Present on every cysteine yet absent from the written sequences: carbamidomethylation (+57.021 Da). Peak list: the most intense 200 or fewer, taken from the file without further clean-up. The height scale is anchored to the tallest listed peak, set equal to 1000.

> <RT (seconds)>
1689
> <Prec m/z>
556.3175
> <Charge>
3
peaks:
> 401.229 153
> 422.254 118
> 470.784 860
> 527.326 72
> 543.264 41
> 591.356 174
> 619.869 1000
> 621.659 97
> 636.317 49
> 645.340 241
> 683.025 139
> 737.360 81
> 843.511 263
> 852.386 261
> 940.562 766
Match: (-17.03)-QFGIGGALPPKKDLSR [90%]
Modifications: cyclisation to pyroglutamate on the N-terminus
Molecular formula: C76H123N21O21
Backbone bonds with an ion: 6 of 15
Residues the ladder does not order: Q1-I4, P10-R16
Matched peaks: {"422.25": "y7++", "470.78": "y8++", "527.33": "y9++", "543.26": "b6", "591.36": "y11++", "619.87": "y12++", "843.51": "y7", "940.56": "y8"}

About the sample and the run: The sample analysed here came from Arabidopsis thaliana. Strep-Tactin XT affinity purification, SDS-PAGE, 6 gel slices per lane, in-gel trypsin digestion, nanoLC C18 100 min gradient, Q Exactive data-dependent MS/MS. Sample details: material: rosette leaf, StrepTactin affinity eluate. The protease used was trypsin. For these measurements the instrument was Q Exactive.